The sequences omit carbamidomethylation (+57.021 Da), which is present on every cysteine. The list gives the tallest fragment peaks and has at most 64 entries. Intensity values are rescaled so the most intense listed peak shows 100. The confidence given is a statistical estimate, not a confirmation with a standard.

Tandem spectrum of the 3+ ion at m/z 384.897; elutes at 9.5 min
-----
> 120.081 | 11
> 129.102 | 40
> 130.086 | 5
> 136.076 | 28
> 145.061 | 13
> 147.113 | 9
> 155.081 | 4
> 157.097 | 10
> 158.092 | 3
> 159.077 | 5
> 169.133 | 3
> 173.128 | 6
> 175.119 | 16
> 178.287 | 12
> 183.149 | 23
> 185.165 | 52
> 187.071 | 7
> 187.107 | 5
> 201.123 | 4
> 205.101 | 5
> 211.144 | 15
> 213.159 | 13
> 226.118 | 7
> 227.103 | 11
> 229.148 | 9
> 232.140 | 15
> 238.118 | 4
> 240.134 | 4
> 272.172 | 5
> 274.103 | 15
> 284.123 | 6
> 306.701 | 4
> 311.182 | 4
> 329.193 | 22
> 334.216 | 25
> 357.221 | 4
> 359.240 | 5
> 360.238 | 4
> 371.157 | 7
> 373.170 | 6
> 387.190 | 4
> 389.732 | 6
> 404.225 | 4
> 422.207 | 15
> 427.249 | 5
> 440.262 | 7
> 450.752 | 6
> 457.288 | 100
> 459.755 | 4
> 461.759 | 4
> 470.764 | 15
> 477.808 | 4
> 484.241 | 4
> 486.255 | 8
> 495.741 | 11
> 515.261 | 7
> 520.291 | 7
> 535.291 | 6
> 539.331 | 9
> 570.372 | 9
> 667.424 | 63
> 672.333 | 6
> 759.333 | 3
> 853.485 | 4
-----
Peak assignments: 147.113 = y1 +K; 360.238 = y3 +GR; 457.288 = y4 +P; 229.148 = y4(2+); 570.372 = y5 +L; 667.424 = y6 +P; 334.216 = y6(2+); 853.485 = y8 +GE; 427.249 = y8(2+); 470.764 = y9(2+) +S; 213.159 = b2 +IV; 486.255 = b5 +SGE; 129.102 = y1-H2O; 130.086 = y1-NH3; 440.262 = y4-NH3; 389.732 = y7-H2O(2+); 461.759 = y9-H2O(2+); 185.165 = a2; 145.061 = internal-SG; 155.081 = internal-PG; 159.077 = internal-GE-CO; 183.149 = internal-PL-CO; 187.071 = internal-GE; 187.107 = internal-VS; 211.144 = internal-PL; 227.103 = internal-EP; 274.103 = internal-SGE; 284.123 = internal-GEP; 311.182 = internal-PGR; 371.157 = internal-SGEP; 373.170 = internal-VSGE
Sequence: IVSGEPLPGRK
Estimated probability: 99%
Other contenders: -
Chemical formula: C51H89N15O15
Calculated mass: 1151.6663 Da
Matched intensity: 65%
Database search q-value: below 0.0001
Source protein: La-related protein 7 (Larp7, Q05CL8)
Protein positions: 447-457
Taxon: Mus musculus
Neutral mass: 1151.669 Da

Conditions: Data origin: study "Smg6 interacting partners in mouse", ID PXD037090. Sample species: Mus musculus. The sample: material: chromatoid body from testis; genotype: Smg6 germ-cell conditional knockout (Ngn3-Cre); extract: DDX4 immunoprecipitation (chromatoid body isolation). Protein digestion was performed with trypsin. The peptide ions were fragmented by HCD; the mass spectrometer was LTQ Orbitrap Elite.